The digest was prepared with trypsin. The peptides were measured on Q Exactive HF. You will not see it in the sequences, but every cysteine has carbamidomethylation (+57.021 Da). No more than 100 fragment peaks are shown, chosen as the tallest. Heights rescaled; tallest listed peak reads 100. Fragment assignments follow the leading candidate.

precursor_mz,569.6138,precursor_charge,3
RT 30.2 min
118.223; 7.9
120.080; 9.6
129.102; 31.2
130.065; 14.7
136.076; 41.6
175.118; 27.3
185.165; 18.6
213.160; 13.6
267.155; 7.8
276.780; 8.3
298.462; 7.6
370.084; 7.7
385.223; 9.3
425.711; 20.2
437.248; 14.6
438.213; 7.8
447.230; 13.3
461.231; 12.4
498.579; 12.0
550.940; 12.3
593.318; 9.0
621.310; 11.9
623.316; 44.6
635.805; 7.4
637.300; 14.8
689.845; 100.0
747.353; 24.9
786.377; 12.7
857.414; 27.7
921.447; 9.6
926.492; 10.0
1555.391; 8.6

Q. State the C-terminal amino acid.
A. The residue is arginine (R).

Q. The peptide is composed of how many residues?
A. It contains 15 residues.

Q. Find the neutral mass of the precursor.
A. M = (m/z − 1.00728) × 3 = 1705.820 Da.

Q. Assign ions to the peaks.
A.
ion	m/z
Imm-Y	136.076
y1	175.118
b8++	425.711
y3	437.248
b9++	461.231
y10++	621.310
y5	623.316
b12++	635.805
y11++	689.845
y12++	747.353
y6	786.377
y7	857.414
b9	921.447

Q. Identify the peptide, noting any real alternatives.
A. GGVDHRLDAYGEVYR (prob. 99%)